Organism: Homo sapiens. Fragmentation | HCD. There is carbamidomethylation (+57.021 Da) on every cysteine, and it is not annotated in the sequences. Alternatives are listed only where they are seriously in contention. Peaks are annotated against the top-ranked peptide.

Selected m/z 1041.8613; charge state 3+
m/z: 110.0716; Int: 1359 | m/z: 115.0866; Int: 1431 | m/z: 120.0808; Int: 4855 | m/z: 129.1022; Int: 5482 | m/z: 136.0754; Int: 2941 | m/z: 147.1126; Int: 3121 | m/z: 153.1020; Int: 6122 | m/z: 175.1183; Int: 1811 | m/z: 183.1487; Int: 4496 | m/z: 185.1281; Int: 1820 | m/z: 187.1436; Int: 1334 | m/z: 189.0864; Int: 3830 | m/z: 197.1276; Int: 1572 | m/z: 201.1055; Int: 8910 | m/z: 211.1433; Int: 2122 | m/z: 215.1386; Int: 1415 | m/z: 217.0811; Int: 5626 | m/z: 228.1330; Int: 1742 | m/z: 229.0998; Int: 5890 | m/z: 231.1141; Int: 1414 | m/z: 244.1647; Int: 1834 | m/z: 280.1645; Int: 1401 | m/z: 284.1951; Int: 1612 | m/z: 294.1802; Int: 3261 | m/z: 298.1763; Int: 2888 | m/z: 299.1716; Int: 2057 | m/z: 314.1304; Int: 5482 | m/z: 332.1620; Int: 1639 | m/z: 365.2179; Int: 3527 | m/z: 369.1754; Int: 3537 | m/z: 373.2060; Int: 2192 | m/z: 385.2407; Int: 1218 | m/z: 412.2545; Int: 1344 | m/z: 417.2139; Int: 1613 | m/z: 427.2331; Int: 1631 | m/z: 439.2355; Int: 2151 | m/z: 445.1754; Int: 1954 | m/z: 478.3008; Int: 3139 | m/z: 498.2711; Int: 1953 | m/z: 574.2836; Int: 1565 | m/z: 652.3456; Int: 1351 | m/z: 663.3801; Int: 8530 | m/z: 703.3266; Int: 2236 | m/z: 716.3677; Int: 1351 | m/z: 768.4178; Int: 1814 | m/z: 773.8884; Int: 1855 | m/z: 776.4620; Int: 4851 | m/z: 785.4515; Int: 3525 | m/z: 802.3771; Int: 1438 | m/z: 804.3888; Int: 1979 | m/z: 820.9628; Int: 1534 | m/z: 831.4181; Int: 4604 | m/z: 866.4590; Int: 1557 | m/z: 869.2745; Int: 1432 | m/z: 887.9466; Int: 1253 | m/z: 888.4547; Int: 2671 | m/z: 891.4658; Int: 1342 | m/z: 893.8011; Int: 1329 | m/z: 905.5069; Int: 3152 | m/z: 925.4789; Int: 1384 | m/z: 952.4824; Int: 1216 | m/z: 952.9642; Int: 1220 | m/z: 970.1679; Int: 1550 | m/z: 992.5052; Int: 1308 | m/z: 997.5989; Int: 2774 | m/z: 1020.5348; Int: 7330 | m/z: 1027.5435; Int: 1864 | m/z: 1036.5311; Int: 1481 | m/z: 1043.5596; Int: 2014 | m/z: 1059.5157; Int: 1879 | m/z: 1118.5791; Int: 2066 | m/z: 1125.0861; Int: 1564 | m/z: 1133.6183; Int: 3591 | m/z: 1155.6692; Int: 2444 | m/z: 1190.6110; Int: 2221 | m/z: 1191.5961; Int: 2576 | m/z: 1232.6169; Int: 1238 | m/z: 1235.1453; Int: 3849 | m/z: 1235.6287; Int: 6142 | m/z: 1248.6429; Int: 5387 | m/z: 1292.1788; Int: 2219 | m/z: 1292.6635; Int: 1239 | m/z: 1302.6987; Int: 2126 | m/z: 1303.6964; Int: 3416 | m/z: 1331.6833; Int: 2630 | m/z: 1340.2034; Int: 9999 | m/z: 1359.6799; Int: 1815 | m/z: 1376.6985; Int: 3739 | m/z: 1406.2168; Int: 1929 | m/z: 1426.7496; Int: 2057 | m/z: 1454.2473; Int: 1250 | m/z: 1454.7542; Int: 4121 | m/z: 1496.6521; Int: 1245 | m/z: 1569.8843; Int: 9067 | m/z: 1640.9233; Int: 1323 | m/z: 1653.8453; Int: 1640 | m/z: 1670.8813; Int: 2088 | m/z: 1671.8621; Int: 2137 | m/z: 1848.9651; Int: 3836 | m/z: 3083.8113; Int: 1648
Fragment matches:
1340.2034  y23++
663.3801  y6
1020.5348  y9
217.0811  b2
129.1022  y1-H2O
314.1304  b3
1248.6429  y11
120.0808  imm(F)
776.4620  y7
1454.7542  y25++ isotope
1848.9651  y16
189.0864  a2
1376.6985  y12
1133.6183  y10
365.2179  y3
294.1802  y2
905.5069  y8
478.3008  y4
147.1126  y1
136.0754  imm(Y)
298.1763  internal PLS
1331.6833  y23-NH3++
1191.5961  y20++
703.3266  internal PLSFEE
439.2355  internal PMPL
299.1716  internal IGQ
445.1754  b4
1359.6799  y12-NH3
574.2836  internal PLSFE
280.1645  internal PLS-H2O
412.2545  internal IGQL
1454.2473  y25++
Best candidate: SEPMPLSFEEKPVYIQDLDEIGQLAFK
P(correct): 90%
Could also be: none
Chemical formula: C143H219N31O45S
Calculated mass: 3122.5522 Da
Precursor mass error: +3.2 ppm
Matched intensity: 43%
Cleavages seen: 16 of 26
Measured neutral mass: 3122.562 Da